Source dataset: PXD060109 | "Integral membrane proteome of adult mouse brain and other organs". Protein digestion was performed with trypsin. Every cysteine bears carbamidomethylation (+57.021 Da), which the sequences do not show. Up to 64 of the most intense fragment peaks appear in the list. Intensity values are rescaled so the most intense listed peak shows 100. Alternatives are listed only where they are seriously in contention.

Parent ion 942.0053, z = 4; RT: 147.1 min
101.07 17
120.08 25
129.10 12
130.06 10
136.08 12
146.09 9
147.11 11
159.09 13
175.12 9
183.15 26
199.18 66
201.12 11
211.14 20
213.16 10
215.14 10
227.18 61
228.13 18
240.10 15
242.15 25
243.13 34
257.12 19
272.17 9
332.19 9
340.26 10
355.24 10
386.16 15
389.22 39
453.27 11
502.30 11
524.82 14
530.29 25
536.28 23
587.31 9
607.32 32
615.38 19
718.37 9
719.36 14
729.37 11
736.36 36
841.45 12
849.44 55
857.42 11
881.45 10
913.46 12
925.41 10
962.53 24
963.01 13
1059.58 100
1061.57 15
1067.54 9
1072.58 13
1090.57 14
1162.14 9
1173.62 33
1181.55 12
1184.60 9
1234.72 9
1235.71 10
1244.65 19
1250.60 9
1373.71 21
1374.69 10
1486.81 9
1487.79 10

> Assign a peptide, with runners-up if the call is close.
LILQFLATVSGQHSWIEQQVLEANPILEAFGNAK
P(correct): 99%
Also possible: none close

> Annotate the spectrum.
147.11: y1 | 332.19: y3 | 389.22: y4 | 536.28: y5 | 607.32: y6 | 736.36: y7 | 849.44: y8 | 962.53: y9 | 1059.58: y10 | 530.29: y10(2+) | 1173.62: y11 | 587.31: y11(2+) | 1244.65: y12 | 1373.71: y13 | 1486.81: y14 | 227.18: b2 | 340.26: b3 | 615.38: b5 | 841.45: b15(2+) | 1090.57: b19(2+) | 129.10: y1-18 | 201.12: y2-17 | 1374.69: y25-18(2+) | 199.18: a2 | 183.15: int(PI-28) | 211.14: int(PI) | 213.16: int(VL) | 215.14: int(IE-28) | 228.13: int(QV) | 242.15: int(LQ) | 243.13: int(IE) | 257.12: int(QQ) | 355.24: int(ILQ) | 386.16: int(EQQ) | 453.27: int(PILE) | 502.30: int(ILQF) | 101.07: immonium Q | 120.08: immonium F | 159.09: immonium W